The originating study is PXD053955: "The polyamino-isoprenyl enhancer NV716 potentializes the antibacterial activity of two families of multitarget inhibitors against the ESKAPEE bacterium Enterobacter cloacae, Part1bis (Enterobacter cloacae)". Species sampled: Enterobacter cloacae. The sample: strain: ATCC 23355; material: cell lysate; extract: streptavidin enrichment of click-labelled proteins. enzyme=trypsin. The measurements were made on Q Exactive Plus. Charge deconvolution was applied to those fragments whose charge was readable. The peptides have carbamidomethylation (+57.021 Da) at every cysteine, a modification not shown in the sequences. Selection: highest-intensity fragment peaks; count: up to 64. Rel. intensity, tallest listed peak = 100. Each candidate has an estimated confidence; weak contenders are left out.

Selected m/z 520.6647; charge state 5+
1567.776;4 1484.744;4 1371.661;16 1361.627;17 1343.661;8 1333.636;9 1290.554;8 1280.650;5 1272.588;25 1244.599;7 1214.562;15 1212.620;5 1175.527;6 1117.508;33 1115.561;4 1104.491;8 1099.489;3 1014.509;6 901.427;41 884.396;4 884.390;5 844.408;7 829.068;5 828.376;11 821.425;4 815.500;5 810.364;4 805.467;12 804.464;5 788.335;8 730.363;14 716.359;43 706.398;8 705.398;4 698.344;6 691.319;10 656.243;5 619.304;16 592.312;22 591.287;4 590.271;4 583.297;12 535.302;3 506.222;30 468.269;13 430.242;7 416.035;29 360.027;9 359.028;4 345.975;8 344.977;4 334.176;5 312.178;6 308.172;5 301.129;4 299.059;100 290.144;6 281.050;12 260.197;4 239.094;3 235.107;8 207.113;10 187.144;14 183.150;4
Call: GIHNLSQAPHGCVLTIGNFDGVHR [99%]
Mods: only the fixed ones | Calculated monoisotopic mass: 2598.2874 Da | Backbone bonds with an ion: 13 of 23 | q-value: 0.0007 | Organism: Enterobacter cloacae | Observed mass: 2598.287 Da | Order not shown by the fragments: G1-H3, N4-L5, S6-A8, P9-C12, G21-V22, H23-R24
Identified fragments: b3 = 308.172; y2 = 312.178; y4 = 468.269; b5 = 535.302; y5 = 583.297; y6 = 730.363; b8 = 821.425; y7 = 844.408; y8-NH3 = 884.396; y8 = 901.427; y9 = 1014.509; y10 = 1115.561; a12 = 1244.599; b12 = 1272.588; a13 = 1343.661; b13 = 1371.661; b14 = 1484.744; b15-H2O = 1567.776